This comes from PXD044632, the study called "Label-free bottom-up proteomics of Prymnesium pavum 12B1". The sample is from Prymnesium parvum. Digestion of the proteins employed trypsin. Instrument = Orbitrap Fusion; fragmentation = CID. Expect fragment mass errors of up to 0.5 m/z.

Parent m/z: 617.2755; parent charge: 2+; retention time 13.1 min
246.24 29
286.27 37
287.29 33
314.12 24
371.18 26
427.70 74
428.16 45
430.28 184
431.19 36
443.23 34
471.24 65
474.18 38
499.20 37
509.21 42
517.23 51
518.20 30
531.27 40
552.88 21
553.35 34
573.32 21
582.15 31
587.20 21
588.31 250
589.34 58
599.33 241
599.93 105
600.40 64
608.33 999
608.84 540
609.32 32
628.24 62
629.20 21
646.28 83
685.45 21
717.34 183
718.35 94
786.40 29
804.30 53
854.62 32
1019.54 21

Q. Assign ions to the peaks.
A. 430.28 -> y4, 531.27 -> y5, 588.31 -> y6, 717.34 -> y7, 427.70 -> y8++, 509.21 -> y9++, 552.88 -> y10++, 517.23 -> b4, 646.28 -> b5, 804.30 -> b7, 499.20 -> b4-H2O, 628.24 -> b5-H2O, 786.40 -> b7-H2O, 608.33 -> precursor-H2O++, 431.19 -> y4 isotope, 589.34 -> y6 isotope, 629.20 -> b5-H2O isotope, 718.35 -> y7 isotope

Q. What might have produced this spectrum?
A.
1) ESYHEGTPASR, probability 0.99

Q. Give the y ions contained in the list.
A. y4, y5, y6, y7, y8, y9 and y10.

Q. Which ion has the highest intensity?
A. That's precursor-H2O++ at m/z 608.33, in other words the whole peptide after loss of water.